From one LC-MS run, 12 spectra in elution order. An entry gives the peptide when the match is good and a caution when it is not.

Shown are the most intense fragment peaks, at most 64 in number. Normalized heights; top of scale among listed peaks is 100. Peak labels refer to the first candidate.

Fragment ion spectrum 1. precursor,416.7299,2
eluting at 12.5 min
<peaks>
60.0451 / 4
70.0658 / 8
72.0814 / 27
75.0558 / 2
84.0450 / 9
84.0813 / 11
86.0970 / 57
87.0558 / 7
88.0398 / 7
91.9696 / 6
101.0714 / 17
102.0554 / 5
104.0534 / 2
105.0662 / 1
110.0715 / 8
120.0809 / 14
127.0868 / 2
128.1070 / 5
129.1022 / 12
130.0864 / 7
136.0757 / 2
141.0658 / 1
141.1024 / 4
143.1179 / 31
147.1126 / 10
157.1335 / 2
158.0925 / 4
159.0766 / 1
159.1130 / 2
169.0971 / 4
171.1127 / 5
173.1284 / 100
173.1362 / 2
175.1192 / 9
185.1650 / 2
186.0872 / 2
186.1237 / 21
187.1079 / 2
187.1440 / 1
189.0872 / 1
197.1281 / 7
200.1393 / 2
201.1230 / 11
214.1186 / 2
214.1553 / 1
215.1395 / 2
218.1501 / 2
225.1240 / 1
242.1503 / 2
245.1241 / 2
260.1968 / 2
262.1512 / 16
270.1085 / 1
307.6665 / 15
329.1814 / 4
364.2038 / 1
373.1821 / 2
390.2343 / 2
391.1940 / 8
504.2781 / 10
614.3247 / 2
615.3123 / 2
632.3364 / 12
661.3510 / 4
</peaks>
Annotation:
ion	m/z
a1	60.0451
immonium E-H2O	84.0450
immonium L/I	86.0970
immonium Q	101.0714
immonium E	102.0554
y1-NH3	158.0925
a2	173.1284
y1	175.1192
b2	201.1230
IQ-CO internal	214.1553
IQ internal	242.1503
y2-NH3	245.1241
y2	262.1512
y5-H2O(2+)	307.6665
b3	329.1814
y3-H2O	373.1821
y3	391.1940
y4	504.2781
y5-H2O	614.3247
y5-NH3	615.3123
y5	632.3364
Sequences that fit:
* SIQLESR - fairly high, 85%
Modifications: none; Neutral mass: 831.445 Da

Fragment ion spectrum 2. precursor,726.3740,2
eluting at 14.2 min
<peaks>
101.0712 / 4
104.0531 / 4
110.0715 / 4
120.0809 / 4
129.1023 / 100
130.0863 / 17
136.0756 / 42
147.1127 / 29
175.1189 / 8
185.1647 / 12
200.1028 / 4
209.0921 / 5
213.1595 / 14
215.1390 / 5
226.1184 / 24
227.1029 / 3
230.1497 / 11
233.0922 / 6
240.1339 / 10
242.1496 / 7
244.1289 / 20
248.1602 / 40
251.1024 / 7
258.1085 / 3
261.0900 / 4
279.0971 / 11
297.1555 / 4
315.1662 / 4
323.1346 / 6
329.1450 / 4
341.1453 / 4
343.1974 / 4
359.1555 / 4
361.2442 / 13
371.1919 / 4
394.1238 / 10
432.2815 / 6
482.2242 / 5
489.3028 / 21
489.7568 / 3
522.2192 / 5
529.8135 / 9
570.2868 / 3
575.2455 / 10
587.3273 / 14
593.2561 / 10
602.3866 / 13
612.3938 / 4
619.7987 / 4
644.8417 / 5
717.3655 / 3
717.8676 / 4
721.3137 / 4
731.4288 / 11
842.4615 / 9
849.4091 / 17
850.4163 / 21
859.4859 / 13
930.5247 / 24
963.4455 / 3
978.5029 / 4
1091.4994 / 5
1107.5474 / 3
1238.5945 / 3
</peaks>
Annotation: none
Sequences that fit: unidentified
Neutral mass: 1450.733 Da

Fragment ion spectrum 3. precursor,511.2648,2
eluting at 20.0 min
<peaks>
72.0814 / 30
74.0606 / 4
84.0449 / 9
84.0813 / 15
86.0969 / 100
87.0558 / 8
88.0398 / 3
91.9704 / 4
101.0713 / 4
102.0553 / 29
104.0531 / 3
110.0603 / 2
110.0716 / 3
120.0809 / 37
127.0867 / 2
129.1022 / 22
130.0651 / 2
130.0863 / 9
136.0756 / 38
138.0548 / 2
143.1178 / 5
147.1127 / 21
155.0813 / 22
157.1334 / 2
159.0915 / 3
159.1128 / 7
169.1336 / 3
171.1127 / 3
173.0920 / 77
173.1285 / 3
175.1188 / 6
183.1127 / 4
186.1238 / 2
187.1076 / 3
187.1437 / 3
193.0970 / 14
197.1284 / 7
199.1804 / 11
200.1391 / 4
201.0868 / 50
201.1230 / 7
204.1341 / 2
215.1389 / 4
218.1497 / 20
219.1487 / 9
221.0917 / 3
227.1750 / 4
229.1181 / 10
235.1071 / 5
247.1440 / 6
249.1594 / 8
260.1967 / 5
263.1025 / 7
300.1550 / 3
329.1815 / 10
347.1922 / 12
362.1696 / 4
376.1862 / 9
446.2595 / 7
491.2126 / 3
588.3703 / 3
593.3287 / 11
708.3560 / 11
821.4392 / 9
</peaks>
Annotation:
ion	m/z
immonium V	72.0814
immonium E-H2O	84.0449
immonium K-NH3	84.0813
immonium L/I	86.0969
immonium D	88.0398
immonium E	102.0553
immonium F	120.0809
y1-H2O	129.1022
y1-NH3	130.0863
y1	147.1127
a2	173.0920
y2-H2O	200.1391
b2	201.0868
y2-NH3	201.1230
y2	218.1497
FV-CO internal	219.1487
ID internal	229.1181
DF-CO internal	235.1071
FV internal	247.1440
DF internal	263.1025
VEA internal	300.1550
y3-H2O	329.1815
y3	347.1922
DFV internal	362.1696
IDF internal	376.1862
y4	446.2595
DFVE internal	491.2126
y5	593.3287
y6	708.3560
y7	821.4392
Sequences that fit:
* AEIDFVEAK - low, 50%
* AEIDFVAEK - very low, 25%
The peaks leave doubt about the order of one residue pair.
Neutral mass: 1020.515 Da

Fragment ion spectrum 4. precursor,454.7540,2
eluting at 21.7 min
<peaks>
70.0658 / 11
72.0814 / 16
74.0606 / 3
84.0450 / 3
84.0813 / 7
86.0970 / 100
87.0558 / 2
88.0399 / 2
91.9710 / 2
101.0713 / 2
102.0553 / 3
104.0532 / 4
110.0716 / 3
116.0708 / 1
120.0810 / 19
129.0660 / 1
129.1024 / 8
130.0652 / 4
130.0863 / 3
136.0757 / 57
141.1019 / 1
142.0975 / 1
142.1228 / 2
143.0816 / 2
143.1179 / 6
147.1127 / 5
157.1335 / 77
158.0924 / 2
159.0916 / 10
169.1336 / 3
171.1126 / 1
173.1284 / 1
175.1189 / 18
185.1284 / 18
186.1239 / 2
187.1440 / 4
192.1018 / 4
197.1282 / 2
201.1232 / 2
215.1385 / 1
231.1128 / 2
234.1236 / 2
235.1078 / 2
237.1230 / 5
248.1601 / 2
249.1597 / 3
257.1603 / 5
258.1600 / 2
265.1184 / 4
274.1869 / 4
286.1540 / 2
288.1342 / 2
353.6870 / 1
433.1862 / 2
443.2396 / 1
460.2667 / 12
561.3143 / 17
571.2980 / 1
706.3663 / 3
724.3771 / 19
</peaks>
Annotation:
ion	m/z
immonium V	72.0814
immonium T	74.0606
immonium L/I	86.0970
immonium Y	136.0757
a2	157.1335
y1-NH3	158.0924
immonium W	159.0916
y1	175.1189
b2	185.1284
YT-CO internal	237.1230
y2-NH3	257.1603
WV-CO internal	258.1600
YT internal	265.1184
y2	274.1869
WV internal	286.1540
TW internal	288.1342
y5-H2O(2+)	353.6870
y3-NH3	443.2396
y3	460.2667
y4	561.3143
y5-H2O	706.3663
y5	724.3771
Sequences that fit:
* ALYTWVR - fairly high, 85%
Modifications: none; Neutral mass: 907.493 Da

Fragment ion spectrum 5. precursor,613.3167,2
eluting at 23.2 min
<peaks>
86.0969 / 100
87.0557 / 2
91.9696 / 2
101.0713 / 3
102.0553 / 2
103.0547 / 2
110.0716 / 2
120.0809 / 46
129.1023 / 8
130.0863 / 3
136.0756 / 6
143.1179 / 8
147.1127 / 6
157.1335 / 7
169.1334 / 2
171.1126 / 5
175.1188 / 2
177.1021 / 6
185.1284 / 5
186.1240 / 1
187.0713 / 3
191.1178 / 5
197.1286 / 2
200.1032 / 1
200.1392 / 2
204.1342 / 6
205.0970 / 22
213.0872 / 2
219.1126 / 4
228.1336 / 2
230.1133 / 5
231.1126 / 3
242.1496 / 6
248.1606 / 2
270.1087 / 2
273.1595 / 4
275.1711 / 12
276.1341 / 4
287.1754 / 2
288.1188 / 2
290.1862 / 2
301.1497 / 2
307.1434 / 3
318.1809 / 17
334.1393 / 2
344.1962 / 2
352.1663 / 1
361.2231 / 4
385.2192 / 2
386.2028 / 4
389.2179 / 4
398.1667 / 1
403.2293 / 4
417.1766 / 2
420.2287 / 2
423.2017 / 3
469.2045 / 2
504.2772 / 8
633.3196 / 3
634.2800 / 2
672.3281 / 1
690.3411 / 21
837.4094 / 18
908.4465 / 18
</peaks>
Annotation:
ion	m/z
immonium N	87.0557
immonium F	120.0809
y1-H2O	129.1023
y1-NH3	130.0863
y1	147.1127
a2	177.1021
y2-H2O	186.1240
y2	204.1342
b2	205.0970
y3-NH3	301.1497
y3	318.1809
b4-H2O	385.2192
b4	403.2293
b8	908.4465
Sequences that fit:
* FGVVDFDKNGK - low, 55%
Neutral mass: 1224.619 Da

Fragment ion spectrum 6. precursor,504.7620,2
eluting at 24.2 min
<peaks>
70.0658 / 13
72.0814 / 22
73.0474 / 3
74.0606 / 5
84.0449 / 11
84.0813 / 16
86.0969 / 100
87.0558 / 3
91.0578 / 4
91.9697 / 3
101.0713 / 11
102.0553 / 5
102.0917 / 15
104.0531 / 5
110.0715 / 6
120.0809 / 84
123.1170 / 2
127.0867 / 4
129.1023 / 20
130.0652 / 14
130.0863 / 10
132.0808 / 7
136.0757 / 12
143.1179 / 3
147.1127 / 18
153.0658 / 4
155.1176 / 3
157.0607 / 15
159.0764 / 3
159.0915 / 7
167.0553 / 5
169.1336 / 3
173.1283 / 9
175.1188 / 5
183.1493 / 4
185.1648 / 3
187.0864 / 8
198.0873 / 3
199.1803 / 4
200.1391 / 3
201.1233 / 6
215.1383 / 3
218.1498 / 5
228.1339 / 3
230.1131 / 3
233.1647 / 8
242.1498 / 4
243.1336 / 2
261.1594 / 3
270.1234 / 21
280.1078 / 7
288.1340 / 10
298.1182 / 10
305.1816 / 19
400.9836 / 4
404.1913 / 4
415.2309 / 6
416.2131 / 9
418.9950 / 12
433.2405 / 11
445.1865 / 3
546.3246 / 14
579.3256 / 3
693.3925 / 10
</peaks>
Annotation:
ion	m/z
immonium E-H2O	84.0449
immonium K-NH3	84.0813
immonium L/I	86.0969
immonium Q	101.0713
a1	102.0553
immonium F	120.0809
y1-H2O	129.1023
y1-NH3	130.0863
y1	147.1127
SA internal	159.0764
immonium W	159.0915
y2-H2O	200.1391
y2-NH3	201.1233
y2	218.1498
FL-CO internal	233.1647
LQ internal	242.1498
FL internal	261.1594
a2	288.1340
b2-H2O	298.1182
y3	305.1816
y4-H2O	415.2309
y4-NH3	416.2131
y4	433.2405
b3-H2O	445.1865
y5	546.3246
y6	693.3925
Sequences that fit:
* EWFLQSAK - high, 98%
Modifications: none; Neutral mass: 1007.509 Da

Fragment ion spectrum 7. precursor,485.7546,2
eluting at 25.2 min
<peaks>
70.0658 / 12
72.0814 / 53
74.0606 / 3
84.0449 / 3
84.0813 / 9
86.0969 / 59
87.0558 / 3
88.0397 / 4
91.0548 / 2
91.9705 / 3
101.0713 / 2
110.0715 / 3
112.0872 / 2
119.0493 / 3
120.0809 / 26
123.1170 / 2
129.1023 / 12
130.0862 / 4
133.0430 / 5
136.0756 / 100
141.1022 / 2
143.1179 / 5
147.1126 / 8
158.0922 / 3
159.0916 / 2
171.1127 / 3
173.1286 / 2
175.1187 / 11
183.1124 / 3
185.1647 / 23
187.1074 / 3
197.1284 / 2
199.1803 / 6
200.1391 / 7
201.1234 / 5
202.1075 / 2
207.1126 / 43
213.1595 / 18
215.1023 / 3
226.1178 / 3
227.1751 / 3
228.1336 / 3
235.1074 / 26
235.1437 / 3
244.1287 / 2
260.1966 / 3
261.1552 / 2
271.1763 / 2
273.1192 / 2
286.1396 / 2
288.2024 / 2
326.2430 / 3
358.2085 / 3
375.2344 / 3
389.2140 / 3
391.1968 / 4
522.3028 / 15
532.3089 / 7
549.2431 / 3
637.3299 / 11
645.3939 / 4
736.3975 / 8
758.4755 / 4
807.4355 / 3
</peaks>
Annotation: none
Sequences that fit: no peptide assigned
Neutral mass: 969.495 Da

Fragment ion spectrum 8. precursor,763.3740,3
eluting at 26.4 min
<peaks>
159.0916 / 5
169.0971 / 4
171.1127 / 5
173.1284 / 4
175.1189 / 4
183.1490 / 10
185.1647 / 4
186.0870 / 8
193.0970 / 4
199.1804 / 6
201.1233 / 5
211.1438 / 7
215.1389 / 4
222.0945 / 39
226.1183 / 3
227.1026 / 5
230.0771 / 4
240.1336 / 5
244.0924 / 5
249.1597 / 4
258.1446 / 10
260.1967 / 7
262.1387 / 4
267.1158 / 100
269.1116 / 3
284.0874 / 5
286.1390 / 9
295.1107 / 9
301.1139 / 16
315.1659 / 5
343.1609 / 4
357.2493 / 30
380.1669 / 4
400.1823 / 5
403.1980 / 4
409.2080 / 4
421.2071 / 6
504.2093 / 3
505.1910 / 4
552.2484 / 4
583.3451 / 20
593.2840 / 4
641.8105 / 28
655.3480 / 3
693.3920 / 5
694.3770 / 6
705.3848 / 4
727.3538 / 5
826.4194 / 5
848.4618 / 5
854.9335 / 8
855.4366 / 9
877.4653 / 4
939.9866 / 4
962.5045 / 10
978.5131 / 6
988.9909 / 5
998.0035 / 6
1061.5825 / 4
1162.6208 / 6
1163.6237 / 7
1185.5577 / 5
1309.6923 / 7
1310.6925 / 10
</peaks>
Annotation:
ion	m/z
GI internal	171.1127
TV-CO internal	173.1284
PI-CO internal	183.1490
GQ internal	186.0870
TV internal	201.1233
PI internal	211.1438
QP internal	226.1183
PE internal	227.1026
QD internal	244.0924
y2	260.1967
a2	267.1158
b2	295.1107
GQD internal	301.1139
TVN internal	315.1659
QDV internal	343.1609
y3	357.2493
NHQ internal	380.1669
GQDV internal	400.1823
y5	583.3451
y11(2+)	655.3480
y6-H2O	693.3920
y6-NH3	694.3770
y14(2+)	826.4194
y7	848.4618
y15(2+)	854.9335
y15(2+) 13C	855.4366
y17(2+)	939.9866
y8	962.5045
y9	1061.5825
y10	1162.6208
y10 13C	1163.6237
y11	1309.6923
y11 13C	1310.6925
Sequences that fit:
* MYNGIGQDVFTVNHQPEPIK picked at isotope +1 - fairly high, 90%
Modifications: none; Neutral mass: 2287.100 Da (M+1 peak)

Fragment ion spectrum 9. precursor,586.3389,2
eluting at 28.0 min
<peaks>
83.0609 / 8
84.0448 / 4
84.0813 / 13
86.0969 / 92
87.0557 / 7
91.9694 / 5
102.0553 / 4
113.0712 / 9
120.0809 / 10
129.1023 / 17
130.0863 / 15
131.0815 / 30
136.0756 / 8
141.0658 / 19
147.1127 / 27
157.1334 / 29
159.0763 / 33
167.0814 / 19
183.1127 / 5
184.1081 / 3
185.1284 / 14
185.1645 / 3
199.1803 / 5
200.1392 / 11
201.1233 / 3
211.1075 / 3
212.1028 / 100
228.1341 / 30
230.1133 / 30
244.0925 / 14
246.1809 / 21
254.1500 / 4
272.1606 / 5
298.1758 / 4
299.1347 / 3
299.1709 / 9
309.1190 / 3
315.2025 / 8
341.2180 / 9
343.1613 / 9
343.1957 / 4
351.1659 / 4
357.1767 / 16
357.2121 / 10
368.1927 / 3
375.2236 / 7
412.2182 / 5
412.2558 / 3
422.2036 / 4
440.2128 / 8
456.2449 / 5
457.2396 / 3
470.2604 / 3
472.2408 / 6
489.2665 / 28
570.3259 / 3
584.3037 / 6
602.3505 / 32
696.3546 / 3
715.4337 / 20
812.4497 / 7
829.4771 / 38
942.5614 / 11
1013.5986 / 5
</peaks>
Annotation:
ion	m/z
immonium E-H2O	84.0448
immonium K-NH3	84.0813
immonium L/I	86.0969
immonium N	87.0557
immonium E	102.0553
y1-H2O	129.1023
y1-NH3	130.0863
y1	147.1127
b2-NH3	183.1127
b2	200.1392
ILN internal	341.2180
LND internal	343.1613
y3-H2O	357.2121
y3	375.2236
b4-NH3	440.2128
ILND internal	456.2449
b4	457.2396
EILN internal	470.2604
y4-NH3	472.2408
y4	489.2665
b5	570.3259
y5	602.3505
y6	715.4337
Sequences that fit:
* KAQEILNDIK - fairly high, 90%
Modifications: none; Neutral mass: 1170.663 Da

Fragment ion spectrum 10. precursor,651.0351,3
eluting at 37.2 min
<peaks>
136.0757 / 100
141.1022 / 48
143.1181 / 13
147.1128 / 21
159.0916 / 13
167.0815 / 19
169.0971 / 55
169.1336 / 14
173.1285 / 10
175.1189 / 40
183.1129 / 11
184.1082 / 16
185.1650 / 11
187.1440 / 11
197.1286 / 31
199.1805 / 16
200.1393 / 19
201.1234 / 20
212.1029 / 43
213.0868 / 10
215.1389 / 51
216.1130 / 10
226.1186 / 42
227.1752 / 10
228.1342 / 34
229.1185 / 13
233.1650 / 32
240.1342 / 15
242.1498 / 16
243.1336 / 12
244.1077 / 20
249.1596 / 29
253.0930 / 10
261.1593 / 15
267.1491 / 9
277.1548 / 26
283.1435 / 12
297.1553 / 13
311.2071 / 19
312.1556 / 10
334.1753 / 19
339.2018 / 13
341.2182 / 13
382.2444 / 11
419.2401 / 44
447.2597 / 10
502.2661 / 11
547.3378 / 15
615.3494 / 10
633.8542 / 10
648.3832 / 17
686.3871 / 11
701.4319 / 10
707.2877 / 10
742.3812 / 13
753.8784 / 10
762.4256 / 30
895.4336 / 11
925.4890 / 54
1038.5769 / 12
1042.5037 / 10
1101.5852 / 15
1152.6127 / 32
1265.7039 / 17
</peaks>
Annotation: none
Sequences that fit: no reliable match
Neutral mass: 1950.083 Da

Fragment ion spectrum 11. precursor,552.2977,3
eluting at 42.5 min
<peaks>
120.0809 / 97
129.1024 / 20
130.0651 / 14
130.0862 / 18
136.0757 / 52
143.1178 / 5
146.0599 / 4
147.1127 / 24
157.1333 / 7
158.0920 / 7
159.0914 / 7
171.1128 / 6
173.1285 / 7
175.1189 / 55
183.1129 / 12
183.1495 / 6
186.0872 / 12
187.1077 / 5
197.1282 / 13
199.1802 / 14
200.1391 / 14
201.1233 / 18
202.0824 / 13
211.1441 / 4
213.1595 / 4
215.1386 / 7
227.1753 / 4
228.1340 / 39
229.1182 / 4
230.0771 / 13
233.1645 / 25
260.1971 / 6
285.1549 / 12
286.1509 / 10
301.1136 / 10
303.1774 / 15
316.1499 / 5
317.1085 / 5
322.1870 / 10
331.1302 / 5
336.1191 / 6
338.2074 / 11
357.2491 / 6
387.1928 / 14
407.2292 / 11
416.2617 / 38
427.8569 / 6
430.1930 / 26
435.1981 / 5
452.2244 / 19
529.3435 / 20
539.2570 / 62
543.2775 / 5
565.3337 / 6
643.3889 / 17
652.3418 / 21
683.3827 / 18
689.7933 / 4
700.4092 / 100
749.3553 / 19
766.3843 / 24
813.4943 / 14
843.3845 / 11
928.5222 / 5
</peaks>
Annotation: none
Sequences that fit: unassigned
Neutral mass: 1653.871 Da

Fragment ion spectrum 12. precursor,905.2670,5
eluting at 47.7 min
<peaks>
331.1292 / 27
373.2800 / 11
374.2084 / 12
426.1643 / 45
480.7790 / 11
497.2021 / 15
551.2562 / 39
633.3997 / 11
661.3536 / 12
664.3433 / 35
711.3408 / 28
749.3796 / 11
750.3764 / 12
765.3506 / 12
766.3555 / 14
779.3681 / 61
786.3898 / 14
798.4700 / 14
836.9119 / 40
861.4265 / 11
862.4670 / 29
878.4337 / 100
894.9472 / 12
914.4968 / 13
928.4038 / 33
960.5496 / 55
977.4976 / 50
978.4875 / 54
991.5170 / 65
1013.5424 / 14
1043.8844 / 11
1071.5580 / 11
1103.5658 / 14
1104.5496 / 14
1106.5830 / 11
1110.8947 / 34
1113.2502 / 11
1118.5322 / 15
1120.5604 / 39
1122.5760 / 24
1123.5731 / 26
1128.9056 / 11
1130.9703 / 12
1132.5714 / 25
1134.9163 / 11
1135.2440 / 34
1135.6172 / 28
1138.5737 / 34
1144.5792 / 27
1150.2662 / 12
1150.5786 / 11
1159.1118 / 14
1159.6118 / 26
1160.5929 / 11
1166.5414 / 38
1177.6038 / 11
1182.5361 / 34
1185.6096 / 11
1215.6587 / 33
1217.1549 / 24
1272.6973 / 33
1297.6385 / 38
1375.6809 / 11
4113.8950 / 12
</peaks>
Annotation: none
Sequences that fit: unidentified
Neutral mass: 4521.299 Da

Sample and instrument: Digestion: trypsin. Acquisition details: instrument Q Exactive, fragmentation HCD.